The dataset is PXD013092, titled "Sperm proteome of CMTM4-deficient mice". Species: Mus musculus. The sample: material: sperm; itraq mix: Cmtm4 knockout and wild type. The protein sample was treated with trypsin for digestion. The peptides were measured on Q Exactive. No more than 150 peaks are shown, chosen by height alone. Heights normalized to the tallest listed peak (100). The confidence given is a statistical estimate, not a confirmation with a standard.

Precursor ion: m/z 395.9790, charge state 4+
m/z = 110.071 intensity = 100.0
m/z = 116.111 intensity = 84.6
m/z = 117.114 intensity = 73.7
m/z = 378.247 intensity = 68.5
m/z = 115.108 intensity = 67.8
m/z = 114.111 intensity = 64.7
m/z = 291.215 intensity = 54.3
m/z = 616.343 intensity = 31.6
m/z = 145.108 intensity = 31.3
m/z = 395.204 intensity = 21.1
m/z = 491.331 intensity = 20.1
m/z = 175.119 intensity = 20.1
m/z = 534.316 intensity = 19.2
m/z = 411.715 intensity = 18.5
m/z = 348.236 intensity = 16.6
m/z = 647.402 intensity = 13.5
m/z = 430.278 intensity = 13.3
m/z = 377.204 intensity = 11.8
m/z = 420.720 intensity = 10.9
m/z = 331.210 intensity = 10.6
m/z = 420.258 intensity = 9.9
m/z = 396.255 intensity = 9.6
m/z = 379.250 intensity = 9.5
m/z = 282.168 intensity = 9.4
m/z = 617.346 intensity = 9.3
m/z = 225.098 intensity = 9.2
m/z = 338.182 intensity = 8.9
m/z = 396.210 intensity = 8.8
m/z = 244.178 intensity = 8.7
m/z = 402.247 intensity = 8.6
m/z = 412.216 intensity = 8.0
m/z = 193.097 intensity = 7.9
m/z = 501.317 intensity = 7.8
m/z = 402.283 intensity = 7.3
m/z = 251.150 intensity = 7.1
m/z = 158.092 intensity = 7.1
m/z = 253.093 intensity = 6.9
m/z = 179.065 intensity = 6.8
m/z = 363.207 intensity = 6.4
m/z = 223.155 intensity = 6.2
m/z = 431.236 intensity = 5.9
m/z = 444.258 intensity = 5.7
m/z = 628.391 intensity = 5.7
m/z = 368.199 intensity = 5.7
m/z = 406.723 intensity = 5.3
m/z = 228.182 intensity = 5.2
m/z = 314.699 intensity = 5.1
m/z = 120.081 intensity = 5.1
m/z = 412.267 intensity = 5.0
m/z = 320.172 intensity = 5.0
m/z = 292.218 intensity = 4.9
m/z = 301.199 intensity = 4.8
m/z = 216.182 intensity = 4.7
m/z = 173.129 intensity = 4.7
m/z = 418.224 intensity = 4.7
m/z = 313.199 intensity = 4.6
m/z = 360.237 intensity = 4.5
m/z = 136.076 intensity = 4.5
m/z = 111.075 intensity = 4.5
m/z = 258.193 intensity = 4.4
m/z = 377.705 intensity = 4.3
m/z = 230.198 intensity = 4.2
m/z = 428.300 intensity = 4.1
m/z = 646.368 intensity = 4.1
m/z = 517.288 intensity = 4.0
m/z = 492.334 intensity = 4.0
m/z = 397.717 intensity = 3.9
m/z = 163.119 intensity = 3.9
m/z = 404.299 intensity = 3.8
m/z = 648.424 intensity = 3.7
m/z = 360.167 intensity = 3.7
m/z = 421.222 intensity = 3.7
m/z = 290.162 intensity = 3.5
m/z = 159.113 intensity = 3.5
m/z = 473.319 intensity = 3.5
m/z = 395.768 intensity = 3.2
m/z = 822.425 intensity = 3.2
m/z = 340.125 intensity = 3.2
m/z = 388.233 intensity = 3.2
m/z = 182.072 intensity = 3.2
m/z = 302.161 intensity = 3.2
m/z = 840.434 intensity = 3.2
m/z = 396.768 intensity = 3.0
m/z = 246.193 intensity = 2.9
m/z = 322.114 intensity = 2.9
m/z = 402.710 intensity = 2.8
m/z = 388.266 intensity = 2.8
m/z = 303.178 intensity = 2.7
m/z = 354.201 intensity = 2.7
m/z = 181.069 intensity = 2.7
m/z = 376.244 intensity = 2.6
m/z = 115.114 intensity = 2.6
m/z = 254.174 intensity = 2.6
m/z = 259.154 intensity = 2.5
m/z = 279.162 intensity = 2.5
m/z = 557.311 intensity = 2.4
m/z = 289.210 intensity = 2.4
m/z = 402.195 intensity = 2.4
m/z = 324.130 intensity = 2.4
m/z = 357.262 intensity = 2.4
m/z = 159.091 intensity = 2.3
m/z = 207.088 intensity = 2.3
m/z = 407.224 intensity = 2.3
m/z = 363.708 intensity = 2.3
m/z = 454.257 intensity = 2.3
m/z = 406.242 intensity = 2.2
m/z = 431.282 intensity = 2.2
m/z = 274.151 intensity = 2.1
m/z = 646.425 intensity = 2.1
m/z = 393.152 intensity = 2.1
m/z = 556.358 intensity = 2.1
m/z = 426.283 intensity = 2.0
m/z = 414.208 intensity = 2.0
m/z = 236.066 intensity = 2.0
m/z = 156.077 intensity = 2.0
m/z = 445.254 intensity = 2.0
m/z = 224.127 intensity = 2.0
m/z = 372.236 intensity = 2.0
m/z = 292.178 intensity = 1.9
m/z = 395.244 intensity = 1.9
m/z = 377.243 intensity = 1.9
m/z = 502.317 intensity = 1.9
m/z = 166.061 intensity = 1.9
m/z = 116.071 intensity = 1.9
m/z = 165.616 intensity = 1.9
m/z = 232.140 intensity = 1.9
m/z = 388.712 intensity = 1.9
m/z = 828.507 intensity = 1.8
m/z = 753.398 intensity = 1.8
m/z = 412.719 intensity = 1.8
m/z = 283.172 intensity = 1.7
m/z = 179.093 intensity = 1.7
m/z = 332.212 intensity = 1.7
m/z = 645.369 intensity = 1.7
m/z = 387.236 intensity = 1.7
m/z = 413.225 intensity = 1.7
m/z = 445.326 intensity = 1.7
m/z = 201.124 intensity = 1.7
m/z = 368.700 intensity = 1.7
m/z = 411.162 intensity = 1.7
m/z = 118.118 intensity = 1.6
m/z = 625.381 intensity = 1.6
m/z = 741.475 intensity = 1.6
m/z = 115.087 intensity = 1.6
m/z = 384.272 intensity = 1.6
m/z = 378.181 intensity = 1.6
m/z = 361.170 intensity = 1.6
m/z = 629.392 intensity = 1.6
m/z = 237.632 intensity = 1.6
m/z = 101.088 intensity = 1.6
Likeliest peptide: (itraq4)-VSVADHSLHLSK(itraq4) 99%
Precursor error: -3.6 ppm; Explained intensity: 70%; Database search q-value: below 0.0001; Neutral mass: 1579.887 Da; Order taken from the database: none
Peak labels: [(110.07, "imm. H"), (116.11, "reporter ion"), (117.11, "reporter ion"), (378.25, "y2"), (115.11, "reporter ion"), (114.11, "reporter ion"), (291.22, "y1"), (616.34, "b5"), (145.11, "tag ion"), (491.33, "y3"), (411.72, "b7-H2O(2+)"), (430.28, "b3"), (377.20, "b6(2+)"), (420.72, "b7(2+)"), (331.21, "b2"), (379.25, "y2 13C"), (617.35, "b5 13C"), (225.10, "internal HS"), (338.18, "internal HSL"), (244.18, "b1"), (412.22, "b7-H2O(2+) 13C"), (501.32, "b4"), (402.28, "a3"), (251.15, "internal LH"), (253.09, "internal DH"), (223.16, "internal LH-CO"), (628.39, "y4"), (368.20, "b6-H2O(2+)"), (314.70, "y4(2+)"), (412.27, "b3-H2O"), (320.17, "internal HSL-H2O"), (292.22, "y1 13C"), (216.18, "a1"), (173.13, "internal SL-CO"), (313.20, "b2-H2O"), (360.24, "y2-H2O"), (111.08, "imm. H 13C"), (377.71, "b6(2+) 13C"), (492.33, "y3 13C"), (421.22, "b7(2+) 13C"), (473.32, "y3-H2O"), (822.43, "b7-H2O"), (340.13, "internal DHS"), (840.43, "b7"), (322.11, "internal DHS-H2O"), (115.11, "reporter ion"), (324.13, "internal ADH"), (207.09, "internal HS-H2O"), (406.24, "y6-NH3(2+)"), (431.28, "b3 13C"), (502.32, "b4 13C"), (828.51, "y6"), (753.40, "b6"), (412.72, "b7-H2O(2+) 13C2"), (332.21, "b2 13C"), (201.12, "internal SL"), (368.70, "b6-H2O(2+) 13C"), (411.16, "internal ADHS"), (118.12, "reporter ion 13C"), (741.48, "y5"), (629.39, "y4 13C")]